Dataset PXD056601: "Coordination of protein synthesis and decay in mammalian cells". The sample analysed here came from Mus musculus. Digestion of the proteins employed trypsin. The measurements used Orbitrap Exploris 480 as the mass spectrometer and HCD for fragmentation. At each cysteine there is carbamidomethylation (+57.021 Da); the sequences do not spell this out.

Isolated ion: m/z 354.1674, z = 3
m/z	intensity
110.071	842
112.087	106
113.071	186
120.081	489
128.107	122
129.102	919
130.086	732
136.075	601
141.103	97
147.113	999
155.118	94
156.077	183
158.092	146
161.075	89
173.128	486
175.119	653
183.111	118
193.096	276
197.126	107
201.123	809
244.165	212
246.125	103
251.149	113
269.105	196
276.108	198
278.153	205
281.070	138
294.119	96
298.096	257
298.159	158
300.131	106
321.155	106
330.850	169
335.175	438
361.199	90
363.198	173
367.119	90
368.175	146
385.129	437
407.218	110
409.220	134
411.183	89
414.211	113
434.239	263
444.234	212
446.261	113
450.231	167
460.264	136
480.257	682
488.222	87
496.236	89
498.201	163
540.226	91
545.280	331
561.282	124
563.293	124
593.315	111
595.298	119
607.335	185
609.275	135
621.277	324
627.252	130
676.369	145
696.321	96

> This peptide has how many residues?
Residue count: 9.

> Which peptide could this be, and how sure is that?
SCHLEVGMK
Est. probability: 0.99

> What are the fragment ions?
147.11 y1
129.10 y1-H2O
110.07 imm(H)
130.09 y1-NH3
335.18 y3
385.13 b3
545.28 y5-H2O
434.24 y4
278.15 y2
676.37 y6
627.25 b5
407.22 y7(2+)
540.23 int(CHLE)
367.12 b3-H2O
411.18 int(CHL)

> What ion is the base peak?
m/z 147.113 = y1; the last residue (K), charge 1+.

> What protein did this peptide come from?
Large ribosomal subunit protein bL9m (Mrpl9, Q99N94), residues 166 to 174.

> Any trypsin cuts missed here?
The peptide contains none.

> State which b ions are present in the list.
b3 and b5.